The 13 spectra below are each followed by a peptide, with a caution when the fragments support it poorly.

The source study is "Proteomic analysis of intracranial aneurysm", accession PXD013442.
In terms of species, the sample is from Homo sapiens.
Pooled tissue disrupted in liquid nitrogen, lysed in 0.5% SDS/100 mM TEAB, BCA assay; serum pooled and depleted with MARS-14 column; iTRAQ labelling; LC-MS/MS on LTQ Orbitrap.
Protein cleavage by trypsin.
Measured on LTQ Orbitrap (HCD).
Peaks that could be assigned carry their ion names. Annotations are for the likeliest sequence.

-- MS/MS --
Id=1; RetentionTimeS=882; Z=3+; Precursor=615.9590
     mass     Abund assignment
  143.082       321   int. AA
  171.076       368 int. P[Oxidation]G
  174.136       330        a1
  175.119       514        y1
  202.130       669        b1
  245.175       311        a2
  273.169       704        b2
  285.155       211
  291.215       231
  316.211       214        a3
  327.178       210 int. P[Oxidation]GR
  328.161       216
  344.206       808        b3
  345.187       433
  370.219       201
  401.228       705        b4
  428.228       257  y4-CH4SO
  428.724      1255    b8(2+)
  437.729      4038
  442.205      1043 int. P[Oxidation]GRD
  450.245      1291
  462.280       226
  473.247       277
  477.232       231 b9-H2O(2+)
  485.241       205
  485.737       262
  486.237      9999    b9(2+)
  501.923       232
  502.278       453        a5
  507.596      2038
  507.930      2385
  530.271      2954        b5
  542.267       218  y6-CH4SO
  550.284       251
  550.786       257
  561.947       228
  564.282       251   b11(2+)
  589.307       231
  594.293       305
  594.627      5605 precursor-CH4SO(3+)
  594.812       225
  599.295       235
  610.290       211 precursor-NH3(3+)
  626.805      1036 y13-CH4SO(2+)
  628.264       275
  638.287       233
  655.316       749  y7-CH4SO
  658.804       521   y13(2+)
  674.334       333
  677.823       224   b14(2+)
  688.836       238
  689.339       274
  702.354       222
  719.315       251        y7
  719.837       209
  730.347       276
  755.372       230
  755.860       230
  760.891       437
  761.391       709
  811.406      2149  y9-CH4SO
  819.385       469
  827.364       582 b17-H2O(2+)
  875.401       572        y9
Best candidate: [iTRAQ4plex]-GAAGEP[Oxidation]GRDGVP[Oxidation]GGP[Oxidation]GM[Oxidation]R
Chance of being right: 70%

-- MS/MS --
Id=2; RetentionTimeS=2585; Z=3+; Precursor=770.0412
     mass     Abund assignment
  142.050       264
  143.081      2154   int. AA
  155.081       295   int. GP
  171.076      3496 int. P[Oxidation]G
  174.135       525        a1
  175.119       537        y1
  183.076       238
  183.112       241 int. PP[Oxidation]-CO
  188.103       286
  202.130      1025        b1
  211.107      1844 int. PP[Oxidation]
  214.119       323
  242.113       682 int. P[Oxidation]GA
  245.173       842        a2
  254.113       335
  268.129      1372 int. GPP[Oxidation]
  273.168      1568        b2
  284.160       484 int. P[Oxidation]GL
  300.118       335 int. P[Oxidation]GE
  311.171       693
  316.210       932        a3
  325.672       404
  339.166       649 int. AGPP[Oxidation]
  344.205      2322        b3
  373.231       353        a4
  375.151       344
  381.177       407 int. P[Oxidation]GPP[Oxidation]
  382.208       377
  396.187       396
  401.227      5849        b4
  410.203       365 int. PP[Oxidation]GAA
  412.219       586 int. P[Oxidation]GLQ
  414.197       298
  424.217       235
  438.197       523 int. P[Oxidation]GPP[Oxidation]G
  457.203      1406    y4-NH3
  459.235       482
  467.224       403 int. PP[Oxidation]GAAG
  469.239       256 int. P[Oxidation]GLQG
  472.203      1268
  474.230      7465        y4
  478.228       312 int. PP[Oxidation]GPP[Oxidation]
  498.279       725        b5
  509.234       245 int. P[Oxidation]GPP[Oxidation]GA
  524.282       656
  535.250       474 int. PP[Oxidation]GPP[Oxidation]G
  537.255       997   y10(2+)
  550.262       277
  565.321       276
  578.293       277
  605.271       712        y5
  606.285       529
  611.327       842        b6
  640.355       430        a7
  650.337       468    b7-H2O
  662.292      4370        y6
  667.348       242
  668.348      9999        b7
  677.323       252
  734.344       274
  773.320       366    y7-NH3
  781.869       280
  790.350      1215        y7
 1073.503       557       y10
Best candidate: [iTRAQ4plex]-GAAGPP[Oxidation]GPP[Oxidation]GAAGTP[Oxidation]GLQGMP[Oxidation]GER
Chance of being right: 70%

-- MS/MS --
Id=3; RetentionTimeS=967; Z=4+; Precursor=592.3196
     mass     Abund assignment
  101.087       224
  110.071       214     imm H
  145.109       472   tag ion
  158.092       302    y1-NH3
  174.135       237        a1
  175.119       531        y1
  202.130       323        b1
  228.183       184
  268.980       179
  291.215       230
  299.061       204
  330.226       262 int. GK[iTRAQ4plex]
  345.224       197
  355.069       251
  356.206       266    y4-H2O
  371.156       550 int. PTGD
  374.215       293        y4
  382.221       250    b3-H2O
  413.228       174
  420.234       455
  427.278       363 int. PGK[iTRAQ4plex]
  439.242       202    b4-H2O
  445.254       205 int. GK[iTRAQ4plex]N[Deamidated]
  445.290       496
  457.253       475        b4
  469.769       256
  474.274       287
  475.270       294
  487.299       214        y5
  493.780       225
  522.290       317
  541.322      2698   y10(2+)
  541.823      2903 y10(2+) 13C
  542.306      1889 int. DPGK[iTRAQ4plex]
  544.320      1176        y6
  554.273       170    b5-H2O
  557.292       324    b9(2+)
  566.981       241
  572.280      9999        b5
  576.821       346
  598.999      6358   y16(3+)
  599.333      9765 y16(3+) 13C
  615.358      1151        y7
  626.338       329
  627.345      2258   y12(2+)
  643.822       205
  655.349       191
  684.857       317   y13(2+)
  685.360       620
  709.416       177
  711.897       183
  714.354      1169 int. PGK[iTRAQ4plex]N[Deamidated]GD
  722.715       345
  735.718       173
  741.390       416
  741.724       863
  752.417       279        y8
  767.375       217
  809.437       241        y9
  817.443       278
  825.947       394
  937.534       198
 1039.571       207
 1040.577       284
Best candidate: [iTRAQ4plex]-GPTGDPGK[iTRAQ4plex]N[Deamidated]GDK[iTRAQ4plex]GHAGLAGAR
Chance of being right: 99%
Modifications: an iTRAQ 4-plex tag on the N-terminus, an iTRAQ 4-plex tag on K8, deamidation on N9 and an iTRAQ 4-plex tag on K12
Monoisotopic mass: 2365.2464 Da
Cleavages seen: 13 of 20
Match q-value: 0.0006
Protein: Collagen alpha-2(I) chain (COL1A2, P08123)
Taxon: Homo sapiens
Residues whose order the peaks leave open: P2-G4, P6-K8, G10-D11, A18-A20

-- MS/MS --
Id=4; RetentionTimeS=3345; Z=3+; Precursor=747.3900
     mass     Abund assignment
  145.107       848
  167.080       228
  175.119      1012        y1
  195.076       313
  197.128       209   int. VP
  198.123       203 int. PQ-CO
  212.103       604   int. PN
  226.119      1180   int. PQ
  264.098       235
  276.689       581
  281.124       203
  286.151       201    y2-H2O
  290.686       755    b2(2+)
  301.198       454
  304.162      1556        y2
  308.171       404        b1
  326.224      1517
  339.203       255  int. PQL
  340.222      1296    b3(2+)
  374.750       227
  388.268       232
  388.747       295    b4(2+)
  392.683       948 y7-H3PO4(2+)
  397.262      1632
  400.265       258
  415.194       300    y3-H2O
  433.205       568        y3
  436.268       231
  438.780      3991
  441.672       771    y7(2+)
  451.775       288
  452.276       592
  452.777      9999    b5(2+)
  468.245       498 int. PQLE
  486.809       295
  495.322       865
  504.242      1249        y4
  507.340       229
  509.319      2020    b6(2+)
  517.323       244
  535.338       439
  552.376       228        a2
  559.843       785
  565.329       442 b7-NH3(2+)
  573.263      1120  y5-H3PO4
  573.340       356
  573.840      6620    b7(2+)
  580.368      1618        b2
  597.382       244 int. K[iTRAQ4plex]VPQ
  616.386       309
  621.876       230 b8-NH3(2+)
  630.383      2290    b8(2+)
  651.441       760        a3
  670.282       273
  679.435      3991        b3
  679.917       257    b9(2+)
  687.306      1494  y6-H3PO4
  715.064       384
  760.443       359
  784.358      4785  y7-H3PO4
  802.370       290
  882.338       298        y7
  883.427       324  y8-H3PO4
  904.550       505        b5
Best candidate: [iTRAQ4plex]-YK[iTRAQ4plex]VPQLEIVPNS[Phospho]AEER
Chance of being right: 98%
Modifications: an iTRAQ 4-plex tag on the N-terminus, an iTRAQ 4-plex tag on K2 and phosphorylation on S12
Monoisotopic mass: 2239.1493 Da
Cleavages seen: 13 of 15
Protein: Alpha-S1-casein (CSN1S1, P02662)
Taxon: Bos taurus
Residues whose order the peaks leave open: P10-S12

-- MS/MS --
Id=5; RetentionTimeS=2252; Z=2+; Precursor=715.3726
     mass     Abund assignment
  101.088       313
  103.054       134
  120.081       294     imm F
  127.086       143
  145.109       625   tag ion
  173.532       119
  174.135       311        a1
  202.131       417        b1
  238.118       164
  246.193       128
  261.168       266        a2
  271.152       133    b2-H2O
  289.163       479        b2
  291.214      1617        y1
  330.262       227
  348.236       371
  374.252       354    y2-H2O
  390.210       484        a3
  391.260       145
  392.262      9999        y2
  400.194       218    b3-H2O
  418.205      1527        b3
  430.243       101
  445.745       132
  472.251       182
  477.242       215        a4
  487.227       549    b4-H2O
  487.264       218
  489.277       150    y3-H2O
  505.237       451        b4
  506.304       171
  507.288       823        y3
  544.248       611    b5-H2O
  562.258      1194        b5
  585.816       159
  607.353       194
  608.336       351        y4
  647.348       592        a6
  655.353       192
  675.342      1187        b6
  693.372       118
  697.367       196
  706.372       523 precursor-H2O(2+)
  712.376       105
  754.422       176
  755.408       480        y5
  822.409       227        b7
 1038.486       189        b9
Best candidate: [iTRAQ4plex]-GSESGIFTN[Deamidated]TK[iTRAQ4plex]
Chance of being right: 99%
Modifications: an iTRAQ 4-plex tag on the N-terminus, deamidation on N9 and an iTRAQ 4-plex tag on K11
Monoisotopic mass: 1428.7340 Da
Cleavages seen: 10 of 10
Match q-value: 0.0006
Protein: Fibrinogen alpha chain (FGA, P02671)
Taxon: Homo sapiens
Residues whose order the peaks leave open: none

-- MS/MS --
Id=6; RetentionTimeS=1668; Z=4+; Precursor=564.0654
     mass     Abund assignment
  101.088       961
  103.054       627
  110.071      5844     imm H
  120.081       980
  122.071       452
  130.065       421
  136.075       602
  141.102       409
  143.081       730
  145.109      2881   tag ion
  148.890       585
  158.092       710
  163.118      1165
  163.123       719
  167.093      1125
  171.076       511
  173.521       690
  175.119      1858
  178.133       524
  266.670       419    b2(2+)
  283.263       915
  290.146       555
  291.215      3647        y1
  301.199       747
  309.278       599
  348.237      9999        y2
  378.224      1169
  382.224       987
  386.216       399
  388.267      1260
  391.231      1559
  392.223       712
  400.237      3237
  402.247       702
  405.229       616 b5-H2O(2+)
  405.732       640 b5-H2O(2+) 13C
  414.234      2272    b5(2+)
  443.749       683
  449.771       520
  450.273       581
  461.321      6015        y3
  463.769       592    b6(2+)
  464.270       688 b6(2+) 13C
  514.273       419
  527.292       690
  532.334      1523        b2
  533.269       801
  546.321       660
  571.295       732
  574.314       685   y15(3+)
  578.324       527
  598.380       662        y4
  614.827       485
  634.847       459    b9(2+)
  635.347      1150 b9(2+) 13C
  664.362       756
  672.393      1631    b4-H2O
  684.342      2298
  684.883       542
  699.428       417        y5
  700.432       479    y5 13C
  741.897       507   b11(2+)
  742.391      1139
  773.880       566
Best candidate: [iTRAQ4plex]-K[iTRAQ4plex]DGTHVVENVDATHIGK[iTRAQ4plex] via the M+1 peak
Chance of being right: 99%
Modifications: an iTRAQ 4-plex tag on the N-terminus, an iTRAQ 4-plex tag on K1 and an iTRAQ 4-plex tag on K17
Monoisotopic mass: 2251.2286 Da
Cleavages seen: 10 of 16
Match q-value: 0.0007
Protein: Coagulation factor XIII A chain (F13A1, P00488)
Taxon: Homo sapiens
Residues whose order the peaks leave open: K1-D2, G3-H5, V7-N9, V10-D11

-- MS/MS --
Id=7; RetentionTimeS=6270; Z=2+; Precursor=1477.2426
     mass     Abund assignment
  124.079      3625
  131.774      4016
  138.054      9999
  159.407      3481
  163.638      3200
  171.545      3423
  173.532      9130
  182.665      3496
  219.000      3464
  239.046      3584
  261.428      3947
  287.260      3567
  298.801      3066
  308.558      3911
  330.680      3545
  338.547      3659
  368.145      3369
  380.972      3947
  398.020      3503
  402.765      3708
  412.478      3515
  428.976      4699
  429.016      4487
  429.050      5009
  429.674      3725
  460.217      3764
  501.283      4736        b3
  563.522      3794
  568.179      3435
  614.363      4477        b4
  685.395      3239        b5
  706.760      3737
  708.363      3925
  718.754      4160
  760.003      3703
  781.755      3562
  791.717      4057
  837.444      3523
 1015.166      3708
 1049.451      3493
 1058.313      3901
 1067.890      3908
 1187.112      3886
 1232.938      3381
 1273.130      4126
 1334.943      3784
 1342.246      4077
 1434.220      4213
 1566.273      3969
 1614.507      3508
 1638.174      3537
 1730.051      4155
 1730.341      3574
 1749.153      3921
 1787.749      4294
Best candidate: [iTRAQ4plex]-VEQIAAIAQELNELDYYDSPSVNAR via the M+1 peak
Chance of being right: 60%

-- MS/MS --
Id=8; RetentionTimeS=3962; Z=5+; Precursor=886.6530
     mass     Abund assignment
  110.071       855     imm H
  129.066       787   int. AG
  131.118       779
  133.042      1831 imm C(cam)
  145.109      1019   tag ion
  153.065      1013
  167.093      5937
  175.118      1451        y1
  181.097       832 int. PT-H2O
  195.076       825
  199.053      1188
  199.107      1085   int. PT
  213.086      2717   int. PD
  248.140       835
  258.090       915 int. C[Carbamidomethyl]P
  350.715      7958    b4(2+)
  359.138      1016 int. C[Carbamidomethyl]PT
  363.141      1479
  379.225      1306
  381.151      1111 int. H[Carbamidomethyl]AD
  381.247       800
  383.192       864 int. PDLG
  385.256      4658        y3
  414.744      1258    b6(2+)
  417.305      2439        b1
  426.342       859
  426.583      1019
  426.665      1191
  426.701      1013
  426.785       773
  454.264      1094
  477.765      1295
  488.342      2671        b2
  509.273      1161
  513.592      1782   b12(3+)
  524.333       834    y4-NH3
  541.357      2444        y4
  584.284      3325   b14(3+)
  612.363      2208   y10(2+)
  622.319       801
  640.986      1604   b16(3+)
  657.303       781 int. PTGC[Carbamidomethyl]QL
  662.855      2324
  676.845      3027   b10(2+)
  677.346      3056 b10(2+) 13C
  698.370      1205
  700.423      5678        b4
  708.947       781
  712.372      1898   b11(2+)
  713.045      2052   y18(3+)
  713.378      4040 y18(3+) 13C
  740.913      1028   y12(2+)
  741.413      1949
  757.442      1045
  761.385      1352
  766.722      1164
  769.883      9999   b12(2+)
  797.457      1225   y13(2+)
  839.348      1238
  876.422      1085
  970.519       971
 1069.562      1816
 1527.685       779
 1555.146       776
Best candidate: [iTRAQ4plex]-K[iTRAQ4plex]APDAGGC[Carbamidomethyl]LH[Carbamidomethyl]ADPDLGVLC[Carbamidomethyl]PTGC[Carbamidomethyl]QLQEALLQQERPIR
Chance of being right: 35%

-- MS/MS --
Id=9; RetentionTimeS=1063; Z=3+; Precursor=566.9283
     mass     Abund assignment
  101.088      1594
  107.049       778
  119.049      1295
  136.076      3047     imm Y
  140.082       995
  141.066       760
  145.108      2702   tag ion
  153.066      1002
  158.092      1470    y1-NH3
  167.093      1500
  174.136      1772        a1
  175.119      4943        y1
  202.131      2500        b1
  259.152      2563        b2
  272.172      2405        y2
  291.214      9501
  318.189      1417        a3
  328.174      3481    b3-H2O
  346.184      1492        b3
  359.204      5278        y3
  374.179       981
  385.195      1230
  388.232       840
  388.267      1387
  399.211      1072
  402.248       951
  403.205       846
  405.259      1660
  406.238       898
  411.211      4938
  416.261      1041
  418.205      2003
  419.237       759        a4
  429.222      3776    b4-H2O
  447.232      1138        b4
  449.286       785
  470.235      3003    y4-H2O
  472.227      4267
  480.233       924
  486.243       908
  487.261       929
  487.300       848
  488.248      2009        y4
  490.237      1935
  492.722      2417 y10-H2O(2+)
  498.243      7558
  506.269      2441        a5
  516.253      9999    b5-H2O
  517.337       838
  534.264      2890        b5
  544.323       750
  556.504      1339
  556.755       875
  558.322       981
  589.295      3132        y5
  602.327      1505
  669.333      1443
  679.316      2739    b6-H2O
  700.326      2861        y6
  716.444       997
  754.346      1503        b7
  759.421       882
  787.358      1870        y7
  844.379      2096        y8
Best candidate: [iTRAQ4plex]-GGSTSYGTGSE[Dehydrated]TESPR
Chance of being right: 75%
Lower-ranked matches: [iTRAQ4plex]-GGSTSYGTGS[Dehydrated]ETESPR [15%]
The doubt is over which residue is modified.
Protein: Fibrinogen alpha chain (FGA, P02671)
Taxon: Homo sapiens

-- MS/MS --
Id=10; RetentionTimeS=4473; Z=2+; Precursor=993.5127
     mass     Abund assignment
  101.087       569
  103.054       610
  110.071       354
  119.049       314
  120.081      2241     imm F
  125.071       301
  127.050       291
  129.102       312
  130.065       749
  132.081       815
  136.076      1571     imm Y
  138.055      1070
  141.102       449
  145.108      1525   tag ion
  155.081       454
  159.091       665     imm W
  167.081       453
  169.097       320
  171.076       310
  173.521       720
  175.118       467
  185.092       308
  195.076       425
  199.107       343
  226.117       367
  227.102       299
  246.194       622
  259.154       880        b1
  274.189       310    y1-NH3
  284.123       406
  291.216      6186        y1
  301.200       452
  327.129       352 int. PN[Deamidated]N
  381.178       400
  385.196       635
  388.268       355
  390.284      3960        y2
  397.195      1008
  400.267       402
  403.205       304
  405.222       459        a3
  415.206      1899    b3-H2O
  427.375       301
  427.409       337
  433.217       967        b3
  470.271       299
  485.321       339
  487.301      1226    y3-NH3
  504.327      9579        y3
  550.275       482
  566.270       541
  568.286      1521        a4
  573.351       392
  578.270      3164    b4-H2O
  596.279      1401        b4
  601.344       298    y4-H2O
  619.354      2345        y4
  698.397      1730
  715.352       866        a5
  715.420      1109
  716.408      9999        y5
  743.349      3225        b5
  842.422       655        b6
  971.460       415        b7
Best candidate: [iTRAQ4plex]-NSSYFVEWIPN[Deamidated]NVK[iTRAQ4plex]
Chance of being right: 98%
Modifications: an iTRAQ 4-plex tag on the N-terminus, deamidation on N11 and an iTRAQ 4-plex tag on K14
Monoisotopic mass: 1985.0138 Da
Cleavages seen: 11 of 13
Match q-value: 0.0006
Residues whose order the peaks leave open: W8-I9

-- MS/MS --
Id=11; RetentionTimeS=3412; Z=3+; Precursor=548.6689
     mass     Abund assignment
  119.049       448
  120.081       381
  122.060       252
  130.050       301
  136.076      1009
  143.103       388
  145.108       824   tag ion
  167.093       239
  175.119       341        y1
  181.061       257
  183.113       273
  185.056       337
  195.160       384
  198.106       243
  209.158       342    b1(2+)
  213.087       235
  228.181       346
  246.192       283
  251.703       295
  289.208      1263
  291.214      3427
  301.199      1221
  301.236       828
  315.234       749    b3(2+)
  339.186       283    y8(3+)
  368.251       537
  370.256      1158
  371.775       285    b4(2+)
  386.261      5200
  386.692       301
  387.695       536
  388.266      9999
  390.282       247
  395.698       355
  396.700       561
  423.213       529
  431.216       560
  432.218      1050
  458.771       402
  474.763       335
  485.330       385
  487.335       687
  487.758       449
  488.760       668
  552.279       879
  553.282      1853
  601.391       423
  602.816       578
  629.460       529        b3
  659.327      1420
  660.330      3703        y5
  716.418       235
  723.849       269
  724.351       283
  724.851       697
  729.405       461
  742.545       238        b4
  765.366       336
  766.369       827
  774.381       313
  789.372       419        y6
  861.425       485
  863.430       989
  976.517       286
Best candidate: [iTRAQ4plex]-K[iTRAQ4plex]LVILEGE[Carbamidomethyl]LER
Chance of being right: 20%
Lower-ranked matches: [iTRAQ4plex]-K[iTRAQ4plex]LVILEGELE[Carbamidomethyl]R [20%]
The doubt is over which residue is modified.

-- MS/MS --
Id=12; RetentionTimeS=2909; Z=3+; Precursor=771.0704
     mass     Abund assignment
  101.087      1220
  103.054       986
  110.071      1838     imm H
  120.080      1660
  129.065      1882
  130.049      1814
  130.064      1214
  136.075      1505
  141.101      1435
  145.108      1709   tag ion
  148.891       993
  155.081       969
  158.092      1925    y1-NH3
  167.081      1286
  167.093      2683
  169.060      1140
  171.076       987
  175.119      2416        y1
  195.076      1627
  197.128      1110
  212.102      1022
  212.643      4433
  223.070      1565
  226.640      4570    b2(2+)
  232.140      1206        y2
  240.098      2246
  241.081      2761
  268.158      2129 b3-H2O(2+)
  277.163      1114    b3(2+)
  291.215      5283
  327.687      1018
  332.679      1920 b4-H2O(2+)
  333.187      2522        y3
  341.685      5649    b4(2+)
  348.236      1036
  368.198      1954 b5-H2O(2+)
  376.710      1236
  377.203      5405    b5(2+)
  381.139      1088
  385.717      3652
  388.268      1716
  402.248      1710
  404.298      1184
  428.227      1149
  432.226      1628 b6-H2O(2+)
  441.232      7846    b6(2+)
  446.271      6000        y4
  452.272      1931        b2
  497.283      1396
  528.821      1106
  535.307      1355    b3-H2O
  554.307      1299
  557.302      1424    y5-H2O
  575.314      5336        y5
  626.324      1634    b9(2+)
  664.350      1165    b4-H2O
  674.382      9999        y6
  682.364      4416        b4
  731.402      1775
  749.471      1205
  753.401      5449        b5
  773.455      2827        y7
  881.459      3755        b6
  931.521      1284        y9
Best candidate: [iTRAQ4plex]-LH[Carbamidomethyl]TEAQIQEEGTVVELTGR
Chance of being right: 75%

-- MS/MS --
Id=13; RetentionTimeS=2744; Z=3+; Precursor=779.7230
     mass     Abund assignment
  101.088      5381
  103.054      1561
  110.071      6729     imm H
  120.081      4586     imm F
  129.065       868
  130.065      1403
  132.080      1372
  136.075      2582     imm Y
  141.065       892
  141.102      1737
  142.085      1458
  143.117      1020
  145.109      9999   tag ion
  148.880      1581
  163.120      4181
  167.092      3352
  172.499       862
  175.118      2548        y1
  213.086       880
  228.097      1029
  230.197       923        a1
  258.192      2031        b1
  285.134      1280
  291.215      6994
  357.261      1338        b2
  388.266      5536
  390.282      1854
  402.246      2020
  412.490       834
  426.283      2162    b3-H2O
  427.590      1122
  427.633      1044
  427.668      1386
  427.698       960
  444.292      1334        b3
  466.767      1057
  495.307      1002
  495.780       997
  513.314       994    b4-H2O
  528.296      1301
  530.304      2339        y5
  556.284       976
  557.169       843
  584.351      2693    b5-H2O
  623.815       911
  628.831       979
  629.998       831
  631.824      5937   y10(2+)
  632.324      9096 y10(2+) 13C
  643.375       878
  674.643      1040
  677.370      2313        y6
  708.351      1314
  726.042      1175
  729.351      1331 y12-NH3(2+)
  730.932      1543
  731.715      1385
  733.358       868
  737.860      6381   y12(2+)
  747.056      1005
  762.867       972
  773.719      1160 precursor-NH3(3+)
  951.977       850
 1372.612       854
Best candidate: [iTRAQ4plex]-IVSSAMEPDREYHFGQAVR via the M+1 peak
Chance of being right: 90%
Modifications: an iTRAQ 4-plex tag on the N-terminus
Monoisotopic mass: 2335.1501 Da
Cleavages seen: 8 of 18
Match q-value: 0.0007
Protein: Complement factor H (CFH, P08603)
Taxon: Homo sapiens
Residues whose order the peaks leave open: S4-E7, P8-D9, R10-H13, G15-V18